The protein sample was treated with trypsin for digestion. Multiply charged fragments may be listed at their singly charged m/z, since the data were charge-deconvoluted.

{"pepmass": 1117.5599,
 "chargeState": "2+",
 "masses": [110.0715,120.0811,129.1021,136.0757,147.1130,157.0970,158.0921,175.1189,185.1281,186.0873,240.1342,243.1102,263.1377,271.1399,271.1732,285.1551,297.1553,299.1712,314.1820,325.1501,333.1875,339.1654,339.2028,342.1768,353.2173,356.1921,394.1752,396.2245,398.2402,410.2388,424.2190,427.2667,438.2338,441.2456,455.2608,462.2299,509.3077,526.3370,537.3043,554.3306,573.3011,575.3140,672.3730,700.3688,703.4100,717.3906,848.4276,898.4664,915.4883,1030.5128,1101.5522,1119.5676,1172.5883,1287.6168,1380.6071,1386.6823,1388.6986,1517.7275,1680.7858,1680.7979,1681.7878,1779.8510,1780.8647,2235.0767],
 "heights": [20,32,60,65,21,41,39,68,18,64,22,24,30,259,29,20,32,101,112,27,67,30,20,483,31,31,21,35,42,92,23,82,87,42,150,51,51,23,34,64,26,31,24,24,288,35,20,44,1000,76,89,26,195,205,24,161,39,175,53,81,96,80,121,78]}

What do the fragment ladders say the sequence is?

Precursor record: m/z 1117.5599 | charge 2+ | neutral mass 2233.105 Da.

Take water plus a proton (19.018) as the start and read the y series from the C-terminus:
y1 175.1189: +156.1011 = R
y3 333.1875: +158.0686 = a gap, perhaps A + S, or G + T
y4 462.2299: +129.0424 = E
y5 575.3140: +113.0841 = L/I
y6 703.4100: +128.0960 = K
y8 915.4883: +212.0783 = a gap, perhaps D + P
y9 1030.5128: +115.0245 = D
y10 1101.5522: +71.0394 = A
y11 1172.5883: +71.0361 = A
y12 1287.6168: +115.0285 = D
y13 1386.6823: +99.0655 = V
y14 1517.7275: +131.0452 = M
y15 1680.7858: +163.0583 = Y
y16 1779.8510: +99.0652 = V
MH+ - last y ion: 454.26 = an open gap

Take a proton (1.007) as the start and read the b series from the N-terminus:
b 157.0970: +156.0897 = a gap, perhaps R, or G + V
b 271.1399: +114.0429 = N
b 342.1768: +71.0369 = A
b 455.2608: +113.0840 = L/I
b 554.3306: +99.0698 = V
b 717.3906: +163.0600 = Y
b 848.4276: +131.0370 = M

From these steps alone: <gap 156.0897>NALVYMVDAAD<gap 212.0783>KLE<gap 158.0686>R. I and L are not distinguished.

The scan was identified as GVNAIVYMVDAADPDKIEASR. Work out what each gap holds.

156.0897 Da is GV, whose residues add up to 156.090.
212.0783 Da is PD, whose residues add up to 212.080.
158.0686 Da is AS, whose residues add up to 158.069.
Whole peptide: calculated 2233.105 Da, measured 2233.105.

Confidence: very strong, 99%
Fragment assignments: 129.1021 = a2 | 136.0757 = imm. Y | 157.0970 = b2 | 158.0921 = y1-NH3 | 175.1189 = y1 | 185.1281 = int AI | 186.0873 = int NA | 263.1377 = int VY | 271.1399 = b3 | 285.1551 = int VNA | 299.1712 = int NAI | 314.1820 = a4 | 325.1501 = b4-NH3 | 333.1875 = y3 | 342.1768 = b4 | 398.2402 = int VNAI | 427.2667 = a5 | 438.2338 = b5-NH3 | 455.2608 = b5 | 462.2299 = y4 | 526.3370 = a6 | 537.3043 = b6-NH3 | 554.3306 = b6 | 575.3140 = y5 | 700.3688 = b7-NH3 | 703.4100 = y6 | 717.3906 = b7 | 848.4276 = b8 | 898.4664 = y8-NH3 | 915.4883 = y8 | 1030.5128 = y9 | 1101.5522 = y10 | 1172.5883 = y11 | 1287.6168 = y12 | 1386.6823 = y13 | 1517.7275 = y14 | 1680.7858 = y15 | 1681.7878 = y15 isotope | 1779.8510 = y16 | 1780.8647 = y16 isotope